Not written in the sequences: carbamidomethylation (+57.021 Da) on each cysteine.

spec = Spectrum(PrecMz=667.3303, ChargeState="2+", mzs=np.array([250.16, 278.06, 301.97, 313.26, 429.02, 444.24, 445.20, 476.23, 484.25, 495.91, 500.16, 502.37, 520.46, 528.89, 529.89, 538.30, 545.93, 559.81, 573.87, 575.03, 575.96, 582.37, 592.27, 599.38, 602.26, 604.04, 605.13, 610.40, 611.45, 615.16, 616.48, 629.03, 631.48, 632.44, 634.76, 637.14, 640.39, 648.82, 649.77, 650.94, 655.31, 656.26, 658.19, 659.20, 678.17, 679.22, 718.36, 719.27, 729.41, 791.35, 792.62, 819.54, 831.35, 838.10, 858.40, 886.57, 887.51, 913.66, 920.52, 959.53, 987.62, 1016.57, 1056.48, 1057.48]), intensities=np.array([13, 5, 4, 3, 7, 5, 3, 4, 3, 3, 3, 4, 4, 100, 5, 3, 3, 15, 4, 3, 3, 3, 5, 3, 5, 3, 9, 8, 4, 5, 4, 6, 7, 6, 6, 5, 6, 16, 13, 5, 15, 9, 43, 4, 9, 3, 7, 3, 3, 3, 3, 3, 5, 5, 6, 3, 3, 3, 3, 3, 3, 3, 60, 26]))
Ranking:
- NYPQLLEWDR | 99%
Molecular formula: C61H88N16O18
Precursor mass error: -0.2 ppm
Share of listed intensity explained: 53%
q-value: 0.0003
Precursor neutral mass: 1332.646 Da
Residues the ladder does not order: N1-Y2, W8-R10
Peak labels: 476.23 = y3, 605.13 = y4, 718.36 = y5, 831.35 = y6, 959.53 = y7, 1056.48 = y8, 528.89 = y8^2, 278.06 = b2, 729.41 = b6, 858.40 = b7, 250.16 = a2, 658.19 = prec-18^2, 719.27 = y5 isotope, 1057.48 = y8 isotope

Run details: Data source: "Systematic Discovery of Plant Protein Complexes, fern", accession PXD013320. The material is from Ceratopteris richardii. Experimental condition: run type: fraction series; material: frond extract; extract: native extract, size exclusion chromatography. Proteolysis: trypsin. Which instrument? Orbitrap Fusion. Fragments were measured at unit resolution, so match them within 0.5 m/z.